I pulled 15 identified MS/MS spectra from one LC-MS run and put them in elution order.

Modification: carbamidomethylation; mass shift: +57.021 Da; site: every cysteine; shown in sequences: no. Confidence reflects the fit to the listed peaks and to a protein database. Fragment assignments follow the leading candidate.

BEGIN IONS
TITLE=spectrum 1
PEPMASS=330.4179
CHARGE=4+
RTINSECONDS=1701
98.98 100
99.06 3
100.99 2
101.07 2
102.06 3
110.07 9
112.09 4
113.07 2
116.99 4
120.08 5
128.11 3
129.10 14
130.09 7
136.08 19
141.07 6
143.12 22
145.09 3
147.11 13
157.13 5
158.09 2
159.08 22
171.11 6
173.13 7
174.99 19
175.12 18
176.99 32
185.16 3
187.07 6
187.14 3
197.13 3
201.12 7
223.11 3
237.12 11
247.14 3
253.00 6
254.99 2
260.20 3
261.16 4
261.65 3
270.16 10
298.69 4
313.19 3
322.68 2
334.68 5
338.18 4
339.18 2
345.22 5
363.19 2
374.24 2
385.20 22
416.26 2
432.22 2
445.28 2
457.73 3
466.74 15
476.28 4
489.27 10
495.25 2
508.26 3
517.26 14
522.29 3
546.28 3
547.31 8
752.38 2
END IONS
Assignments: 175.12 = y1, 270.16 = y4 2+, 334.68 = y5 2+, 385.20 = y6 2+, 466.74 = y7 2+, 517.26 = y8 2+, 187.07 = b2, 158.09 = y1-NH3, 522.29 = y4-NH3, 261.65 = y4-NH3 2+, 752.38 = y6-NH3, 457.73 = y7-H2O 2+, 508.26 = y8-H2O 2+, 159.08 = a2, 102.06 = imm(E), 110.07 = imm(H), 112.09 = imm(R-NH3), 136.08 = imm(Y)
Best hit: DAVTYTEHARR, probability 0.99

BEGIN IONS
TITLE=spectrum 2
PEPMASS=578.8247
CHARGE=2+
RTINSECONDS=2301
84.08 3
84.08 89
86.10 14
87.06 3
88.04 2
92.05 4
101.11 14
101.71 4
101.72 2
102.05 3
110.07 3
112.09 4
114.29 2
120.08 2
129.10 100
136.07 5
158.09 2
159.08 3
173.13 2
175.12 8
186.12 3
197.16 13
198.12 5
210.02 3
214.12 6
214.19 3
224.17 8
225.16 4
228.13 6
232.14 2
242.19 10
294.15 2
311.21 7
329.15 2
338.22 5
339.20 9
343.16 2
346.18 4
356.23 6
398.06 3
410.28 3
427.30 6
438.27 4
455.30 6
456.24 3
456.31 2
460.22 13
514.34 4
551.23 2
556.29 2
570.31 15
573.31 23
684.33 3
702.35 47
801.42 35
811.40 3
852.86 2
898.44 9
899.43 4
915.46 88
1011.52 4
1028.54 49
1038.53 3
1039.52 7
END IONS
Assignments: 175.12 = y1, 232.14 = y2, 346.18 = y3, 460.22 = y4, 573.31 = y5, 702.35 = y6, 801.42 = y7, 915.46 = y8, 1028.54 = y9, 242.19 = b2, 356.23 = b3, 455.30 = b4, 158.09 = y1-NH3, 329.15 = y3-NH3, 1011.52 = y9-NH3, 224.17 = b2-H2O, 225.16 = b2-NH3, 338.22 = b3-H2O, 339.20 = b3-NH3, 438.27 = b4-NH3, 101.11 = a1, 214.19 = a2, 427.30 = a4, 570.31 = precursor-NH3 2+, 186.12 = internal NV-CO, 214.12 = internal NV, 228.13 = internal LN, 343.16 = internal NVE, 456.24 = internal LNVE, 84.08 = imm(K-NH3), 86.10 = imm(L/I), 87.06 = imm(N), 102.05 = imm(E), 112.09 = imm(R-NH3)
Best hit: KLNVELNNGR, probability 0.99

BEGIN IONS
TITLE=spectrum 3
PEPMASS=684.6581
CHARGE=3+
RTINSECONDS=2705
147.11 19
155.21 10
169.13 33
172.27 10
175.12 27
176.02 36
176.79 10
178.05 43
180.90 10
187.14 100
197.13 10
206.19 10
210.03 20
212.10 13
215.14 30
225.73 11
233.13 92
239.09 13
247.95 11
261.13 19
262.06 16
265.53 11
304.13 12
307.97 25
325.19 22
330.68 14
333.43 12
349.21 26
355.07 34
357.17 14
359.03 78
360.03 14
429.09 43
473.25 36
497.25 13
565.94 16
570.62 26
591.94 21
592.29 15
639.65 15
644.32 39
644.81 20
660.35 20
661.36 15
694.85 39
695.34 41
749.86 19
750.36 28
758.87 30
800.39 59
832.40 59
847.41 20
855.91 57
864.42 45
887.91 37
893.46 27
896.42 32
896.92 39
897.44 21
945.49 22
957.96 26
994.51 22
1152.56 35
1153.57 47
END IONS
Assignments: 175.12 = y1, 660.35 = y6, 330.68 = y6 2+, 945.49 = y9, 473.25 = y9 2+, 644.32 = y12 2+, 694.85 = y13 2+, 758.87 = y14 2+, 832.40 = y15 2+, 896.42 = y16 2+, 261.13 = b2, 749.86 = y14-H2O 2+, 750.36 = y14-NH3 2+, 800.39 = y15-CH4SO 2+, 864.42 = y16-CH4SO 2+, 887.91 = y16-NH3 2+, 325.19 = b3-CH4SO, 233.13 = a2, 695.34 = y13 2+ isotope
Best hit: M[Oxidation]IQM[Oxidation]QTNLDVADNSGARR, probability 0.90

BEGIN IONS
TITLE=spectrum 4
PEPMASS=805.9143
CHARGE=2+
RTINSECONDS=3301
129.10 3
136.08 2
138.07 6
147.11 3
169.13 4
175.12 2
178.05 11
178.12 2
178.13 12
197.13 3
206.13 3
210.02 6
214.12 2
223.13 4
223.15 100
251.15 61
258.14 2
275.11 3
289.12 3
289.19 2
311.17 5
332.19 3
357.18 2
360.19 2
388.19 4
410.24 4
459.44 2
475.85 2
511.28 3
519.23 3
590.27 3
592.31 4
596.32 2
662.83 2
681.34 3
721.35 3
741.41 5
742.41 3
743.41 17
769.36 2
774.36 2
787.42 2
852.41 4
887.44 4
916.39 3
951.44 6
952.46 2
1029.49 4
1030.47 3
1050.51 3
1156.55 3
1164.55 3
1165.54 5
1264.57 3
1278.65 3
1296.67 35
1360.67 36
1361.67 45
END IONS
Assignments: 147.11 = y1, 332.19 = y3, 592.31 = y5, 1050.51 = y9, 1164.55 = y10, 1360.67 = y12, 251.15 = b2, 129.10 = y1-H2O, 258.14 = y2-NH3, 1296.67 = y12-CH4SO, 223.15 = a2, 169.13 = internal PV-CO, 197.13 = internal PV, 214.12 = internal VN, 311.17 = internal PVN, 1165.54 = y10 isotope, 1361.67 = y12 isotope
Best hit: HIPVNITEDM[Oxidation]IGQK, probability 0.90

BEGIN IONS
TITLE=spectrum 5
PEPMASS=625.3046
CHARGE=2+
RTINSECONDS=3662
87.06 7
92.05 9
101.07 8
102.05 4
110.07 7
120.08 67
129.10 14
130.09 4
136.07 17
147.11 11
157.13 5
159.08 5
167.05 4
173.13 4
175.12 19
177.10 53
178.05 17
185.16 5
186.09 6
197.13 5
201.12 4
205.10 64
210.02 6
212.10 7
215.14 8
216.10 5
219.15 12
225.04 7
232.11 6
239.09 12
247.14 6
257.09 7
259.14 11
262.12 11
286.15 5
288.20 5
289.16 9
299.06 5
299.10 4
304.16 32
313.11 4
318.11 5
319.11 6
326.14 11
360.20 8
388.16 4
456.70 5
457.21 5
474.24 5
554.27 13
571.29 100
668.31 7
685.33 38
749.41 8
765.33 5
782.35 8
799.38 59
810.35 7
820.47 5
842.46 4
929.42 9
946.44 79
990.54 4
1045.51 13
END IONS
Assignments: 175.12 = y1, 289.16 = y2, 360.20 = y3, 474.24 = y4, 571.29 = y5, 286.15 = y5 2+, 685.33 = y6, 799.38 = y7, 946.44 = y8, 1045.51 = y9, 205.10 = b2, 304.16 = b3, 457.21 = y4-NH3, 554.27 = y5-NH3, 668.31 = y6-NH3, 782.35 = y7-NH3, 929.42 = y8-NH3, 177.10 = a2, 186.09 = internal NA, 212.10 = internal NP, 219.15 = internal FV-CO, 247.14 = internal FV, 262.12 = internal FN, 326.14 = internal NNP, 87.06 = imm(N), 120.08 = imm(F)
Best hit: GFVFNNPNANR, probability 0.99

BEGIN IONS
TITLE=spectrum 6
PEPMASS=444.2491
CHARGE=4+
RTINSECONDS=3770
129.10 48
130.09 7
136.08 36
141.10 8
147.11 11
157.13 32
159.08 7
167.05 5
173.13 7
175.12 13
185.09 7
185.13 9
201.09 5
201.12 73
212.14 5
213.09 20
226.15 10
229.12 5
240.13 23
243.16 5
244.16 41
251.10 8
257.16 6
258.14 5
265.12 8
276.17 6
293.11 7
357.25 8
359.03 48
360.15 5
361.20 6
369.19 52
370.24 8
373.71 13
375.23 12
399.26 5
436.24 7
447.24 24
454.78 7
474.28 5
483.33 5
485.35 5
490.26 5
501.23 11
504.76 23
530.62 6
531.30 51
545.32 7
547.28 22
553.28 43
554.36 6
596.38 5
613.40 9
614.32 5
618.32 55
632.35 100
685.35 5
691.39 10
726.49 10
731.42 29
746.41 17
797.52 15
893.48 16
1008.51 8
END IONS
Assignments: 147.11 = y1, 244.16 = y2, 357.25 = y3, 485.35 = y4, 613.40 = y5, 726.49 = y6, 797.52 = y7, 399.26 = y7 2+, 545.32 = y9 2+, 530.62 = y14 3+, 185.13 = b2, 685.35 = b7, 129.10 = y1-H2O, 130.09 = y1-NH3, 226.15 = y2-H2O, 596.38 = y5-NH3, 454.78 = y8-H2O 2+, 157.13 = a2, 370.24 = internal LQK, 483.33 = internal LQKL, 136.08 = imm(Y)
Best hit: ALKEAGDYEALQKLPK, probability 0.99

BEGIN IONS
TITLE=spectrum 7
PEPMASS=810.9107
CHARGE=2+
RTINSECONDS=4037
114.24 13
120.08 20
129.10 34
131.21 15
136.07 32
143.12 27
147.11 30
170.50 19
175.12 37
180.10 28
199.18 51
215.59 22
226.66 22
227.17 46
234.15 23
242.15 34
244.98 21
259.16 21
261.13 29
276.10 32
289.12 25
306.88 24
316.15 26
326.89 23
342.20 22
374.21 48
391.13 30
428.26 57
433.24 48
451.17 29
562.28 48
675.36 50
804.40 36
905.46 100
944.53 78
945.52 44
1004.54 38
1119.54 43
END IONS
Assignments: 147.11 = y1, 433.24 = y4, 562.28 = y5, 675.36 = y6, 804.40 = y7, 905.46 = y8, 1004.54 = y9, 1119.54 = y10, 227.17 = b2, 374.21 = b3, 129.10 = y1-H2O, 199.18 = a2, 261.13 = internal IM[Oxidation], 316.15 = internal DVT, 391.13 = internal M[Oxidation]QD
Best hit: LIM[Oxidation]QDVTELETANK, probability 0.99

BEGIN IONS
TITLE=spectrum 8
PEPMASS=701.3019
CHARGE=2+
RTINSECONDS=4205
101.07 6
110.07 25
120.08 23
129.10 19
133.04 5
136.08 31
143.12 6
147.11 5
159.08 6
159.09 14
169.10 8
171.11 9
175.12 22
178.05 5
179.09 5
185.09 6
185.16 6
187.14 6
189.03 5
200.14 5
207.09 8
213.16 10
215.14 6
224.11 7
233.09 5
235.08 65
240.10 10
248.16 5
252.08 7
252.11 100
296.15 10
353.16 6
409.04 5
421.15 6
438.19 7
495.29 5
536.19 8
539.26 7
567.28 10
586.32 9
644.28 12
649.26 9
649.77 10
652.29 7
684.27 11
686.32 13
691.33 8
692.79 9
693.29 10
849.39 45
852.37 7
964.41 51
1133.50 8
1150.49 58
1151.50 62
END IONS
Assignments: 539.26 = y4, 686.32 = y5, 849.39 = y6, 964.41 = y7, 1150.49 = y8, 644.28 = y9 2+, 252.11 = b2, 438.19 = b3, 235.08 = b2-NH3, 536.19 = b4-NH3, 224.11 = a2, 692.79 = precursor-NH3 2+, 110.07 = imm(H), 120.08 = imm(F), 136.08 = imm(Y), 159.09 = imm(W), 693.29 = precursor-NH3 2+ isotope, 1151.50 = y8 isotope
Best hit: NHWDYFYNRS, probability 0.99

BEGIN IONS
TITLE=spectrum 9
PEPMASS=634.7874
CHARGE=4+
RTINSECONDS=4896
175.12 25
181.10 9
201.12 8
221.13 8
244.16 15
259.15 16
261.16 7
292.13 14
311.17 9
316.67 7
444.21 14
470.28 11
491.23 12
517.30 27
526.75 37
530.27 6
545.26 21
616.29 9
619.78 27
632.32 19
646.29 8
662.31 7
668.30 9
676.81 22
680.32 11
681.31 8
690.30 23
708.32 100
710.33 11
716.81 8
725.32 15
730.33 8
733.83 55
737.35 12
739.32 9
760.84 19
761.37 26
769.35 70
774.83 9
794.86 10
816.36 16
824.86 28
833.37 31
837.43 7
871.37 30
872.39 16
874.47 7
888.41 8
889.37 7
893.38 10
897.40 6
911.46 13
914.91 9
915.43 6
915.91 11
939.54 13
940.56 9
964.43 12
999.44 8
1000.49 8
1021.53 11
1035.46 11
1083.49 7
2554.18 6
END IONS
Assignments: 175.12 = y1, 517.30 = y3, 259.15 = y3 2+, 632.32 = y4, 316.67 = y4 2+, 491.23 = y7 2+, 526.75 = y8 2+, 619.78 = y9 2+, 676.81 = y10 2+, 733.83 = y11 2+, 769.35 = y12 2+, 833.37 = y13 2+, 914.91 = y14 2+, 444.21 = b4, 545.26 = b5, 708.32 = b6, 871.37 = b7, 999.44 = b8, 730.33 = y5-NH3, 893.38 = y6-NH3, 964.43 = y7-NH3, 1035.46 = y8-NH3, 668.30 = y10-NH3 2+, 725.32 = y11-NH3 2+, 760.84 = y12-NH3 2+, 824.86 = y13-NH3 2+, 311.17 = b3-H2O, 690.30 = b6-H2O, 680.32 = a6, 292.13 = internal YQ
Best hit: KAEDTYYQANNWAAYDDWRR, probability 0.99

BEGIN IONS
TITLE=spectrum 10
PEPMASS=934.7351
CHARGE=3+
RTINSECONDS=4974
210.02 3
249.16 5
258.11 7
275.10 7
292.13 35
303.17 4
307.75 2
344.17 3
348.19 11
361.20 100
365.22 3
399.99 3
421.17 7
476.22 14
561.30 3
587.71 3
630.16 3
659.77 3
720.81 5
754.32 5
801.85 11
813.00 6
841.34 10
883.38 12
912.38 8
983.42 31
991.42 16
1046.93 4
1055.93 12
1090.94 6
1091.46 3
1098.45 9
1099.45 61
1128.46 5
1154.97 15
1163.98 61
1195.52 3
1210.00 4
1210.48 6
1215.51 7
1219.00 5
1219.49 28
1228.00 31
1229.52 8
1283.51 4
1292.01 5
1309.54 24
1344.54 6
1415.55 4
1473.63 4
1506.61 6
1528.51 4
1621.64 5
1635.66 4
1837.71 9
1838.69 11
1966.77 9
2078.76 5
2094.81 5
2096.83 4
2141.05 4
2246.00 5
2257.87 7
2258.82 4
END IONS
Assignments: 361.20 = y2, 476.22 = y3, 754.32 = y5, 841.34 = y6, 912.38 = y7, 983.42 = y8, 1098.45 = y9, 1283.51 = y11, 801.85 = y13 2+, 883.38 = y14 2+, 991.42 = y16 2+, 1055.93 = y17 2+, 1099.45 = y18 2+, 1228.00 = y20 2+, 1309.54 = y21 2+, 348.19 = b3, 1163.98 = b20 2+, 344.17 = y2-NH3, 1046.93 = y17-H2O 2+, 1090.94 = y18-NH3 2+, 1219.00 = y20-H2O 2+, 1219.49 = y20-NH3 2+, 1154.97 = b20-H2O 2+, 258.11 = internal QE, 292.13 = internal YQ, 421.17 = internal YQE
Best hit: ALYQESEDTYYRANDAASYDDWR, probability 0.99

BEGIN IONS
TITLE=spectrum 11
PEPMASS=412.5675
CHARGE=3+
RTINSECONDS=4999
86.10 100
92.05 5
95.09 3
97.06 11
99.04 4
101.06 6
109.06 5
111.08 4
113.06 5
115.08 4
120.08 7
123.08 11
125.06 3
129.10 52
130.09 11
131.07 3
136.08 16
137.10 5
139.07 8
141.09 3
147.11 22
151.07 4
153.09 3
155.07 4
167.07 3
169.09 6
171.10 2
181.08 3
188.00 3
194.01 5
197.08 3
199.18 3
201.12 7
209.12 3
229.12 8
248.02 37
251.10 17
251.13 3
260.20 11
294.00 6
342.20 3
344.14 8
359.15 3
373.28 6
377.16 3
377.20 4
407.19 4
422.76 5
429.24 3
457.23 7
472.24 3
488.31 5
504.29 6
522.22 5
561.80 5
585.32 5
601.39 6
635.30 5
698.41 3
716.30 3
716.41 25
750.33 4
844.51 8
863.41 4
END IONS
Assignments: 147.11 = y1, 260.20 = y2, 373.28 = y3, 488.31 = y4, 601.39 = y5, 716.41 = y6, 844.51 = y7, 422.76 = y7 2+, 504.29 = y8 2+, 561.80 = y9 2+, 229.12 = b2, 635.30 = b5, 863.41 = b7, 129.10 = y1-H2O, 130.09 = y1-NH3, 201.12 = a2, 342.20 = internal IDL, 344.14 = internal DID, 407.19 = internal DYK, 457.23 = internal DIDL, 472.24 = internal KDID, 522.22 = internal DYKD, 86.10 = imm(L/I), 136.08 = imm(Y)
Best hit: IDYKDIDLLK, probability 0.99

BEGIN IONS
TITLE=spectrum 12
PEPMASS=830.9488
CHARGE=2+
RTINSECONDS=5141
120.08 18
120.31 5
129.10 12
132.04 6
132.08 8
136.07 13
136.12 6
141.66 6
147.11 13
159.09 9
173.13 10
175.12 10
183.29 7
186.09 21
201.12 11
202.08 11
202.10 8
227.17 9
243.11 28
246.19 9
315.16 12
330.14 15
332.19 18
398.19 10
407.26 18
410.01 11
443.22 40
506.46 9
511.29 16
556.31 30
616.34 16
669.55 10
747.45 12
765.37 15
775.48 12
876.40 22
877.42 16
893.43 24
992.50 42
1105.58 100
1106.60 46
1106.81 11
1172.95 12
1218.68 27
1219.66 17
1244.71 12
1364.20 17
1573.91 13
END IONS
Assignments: 147.11 = y1, 407.26 = y3, 765.37 = y6, 893.43 = y7, 992.50 = y8, 1105.58 = y9, 1218.68 = y10, 201.12 = b2, 315.16 = b3, 443.22 = b4, 556.31 = b5, 129.10 = y1-H2O, 876.40 = y7-NH3, 173.13 = a2, 202.08 = internal SN, 227.17 = internal IL, 243.11 = internal NQ, 330.14 = internal SNQ, 120.08 = imm(F)
Best hit: LSNQILVQENDFIK, probability 0.99

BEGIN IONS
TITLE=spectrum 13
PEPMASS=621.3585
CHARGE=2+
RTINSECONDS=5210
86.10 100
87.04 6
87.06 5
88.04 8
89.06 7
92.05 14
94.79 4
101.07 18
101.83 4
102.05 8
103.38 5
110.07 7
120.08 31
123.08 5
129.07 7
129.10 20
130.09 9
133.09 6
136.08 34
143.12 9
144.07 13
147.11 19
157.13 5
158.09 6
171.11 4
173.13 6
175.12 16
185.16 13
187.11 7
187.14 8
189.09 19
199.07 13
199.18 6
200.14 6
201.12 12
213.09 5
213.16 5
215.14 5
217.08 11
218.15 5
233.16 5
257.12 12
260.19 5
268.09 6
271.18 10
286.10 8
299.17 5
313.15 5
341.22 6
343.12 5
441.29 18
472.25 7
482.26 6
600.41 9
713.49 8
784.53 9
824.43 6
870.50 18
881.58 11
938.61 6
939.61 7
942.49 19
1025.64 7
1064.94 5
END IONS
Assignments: 147.11 = y1, 260.19 = y2, 600.41 = y5, 713.49 = y6, 784.53 = y7, 881.58 = y8, 441.29 = y8 2+, 938.61 = y9, 1025.64 = y10, 217.08 = b2, 129.10 = y1-H2O, 130.09 = y1-NH3, 199.07 = b2-H2O, 286.10 = b3-H2O, 343.12 = b4-H2O, 88.04 = a1, 189.09 = a2, 299.17 = internal ALN, 341.22 = internal LNI, 86.10 = imm(L/I), 87.06 = imm(N), 939.61 = y9 isotope
Best hit: DTSGPALNILIK, probability 0.99

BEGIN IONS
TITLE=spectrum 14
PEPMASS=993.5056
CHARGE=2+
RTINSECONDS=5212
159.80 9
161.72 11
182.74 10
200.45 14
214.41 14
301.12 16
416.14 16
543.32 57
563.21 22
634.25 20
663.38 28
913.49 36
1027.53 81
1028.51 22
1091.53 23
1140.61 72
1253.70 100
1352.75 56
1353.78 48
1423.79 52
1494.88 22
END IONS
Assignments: 913.49 = y9, 1027.53 = y10, 1140.61 = y11, 1253.70 = y12, 1352.75 = y13, 1423.79 = y14, 563.21 = b5, 634.25 = b6, 416.14 = internal DDNA
Best hit: FDDNAAVILNAQNAPVGTR, probability 0.90

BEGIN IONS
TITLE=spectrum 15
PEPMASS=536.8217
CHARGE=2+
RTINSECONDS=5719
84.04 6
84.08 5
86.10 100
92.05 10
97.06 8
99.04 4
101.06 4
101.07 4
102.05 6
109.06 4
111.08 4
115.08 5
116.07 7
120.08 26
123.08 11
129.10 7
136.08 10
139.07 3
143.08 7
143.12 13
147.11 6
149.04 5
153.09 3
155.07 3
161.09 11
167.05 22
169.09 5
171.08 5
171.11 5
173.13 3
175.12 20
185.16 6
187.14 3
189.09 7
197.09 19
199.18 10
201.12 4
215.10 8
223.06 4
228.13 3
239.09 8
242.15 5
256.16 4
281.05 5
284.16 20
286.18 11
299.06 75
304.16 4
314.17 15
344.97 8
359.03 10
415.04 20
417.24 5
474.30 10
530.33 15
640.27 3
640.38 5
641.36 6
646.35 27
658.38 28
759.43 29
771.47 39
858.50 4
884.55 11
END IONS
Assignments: 175.12 = y1, 304.16 = y2, 417.24 = y3, 530.33 = y4, 658.38 = y5, 771.47 = y6, 884.55 = y7, 189.09 = b2, 640.38 = y5-H2O, 641.36 = y5-NH3, 171.08 = b2-H2O, 284.16 = b3-H2O, 161.09 = a2, 84.04 = imm(E-H2O), 86.10 = imm(L/I), 101.07 = imm(Q), 102.05 = imm(E)
Best hit: STLIQLLER, probability 0.99

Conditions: Metaproteomics of free-living bacterioplankton (0.2–3 µm) during a North Sea spring phytoplankton bloom, sampled at 7 am and 9 pm on three consecutive days to resolve semi-diurnal changes, plus single morning samples six days before and four days after to capture longer-term changes. Each filter was analysed in replicate by gel fractionation LC-MS/MS. Seawater sequentially filtered (10, 3, 0.2 µm); 0.2 µm filter proteins extracted, TCA precipitated, SDS-PAGE separated into 20 gel slices, in-gel trypsin digestion; label-free LC-MS/MS on Q Exactive. The sample: organism: bacterioplankton community (unclassified bacteria); material: seawater, 0.2-3 µm filter fraction (free-living bacteria); setting: coastal North Sea, 1 m depth, spring phytoplankton bloom; time: sampling day 7; time of day: 9 pm (late); fraction: gel slice 19. Cleaved with trypsin. Measured on Q Exactive (HCD).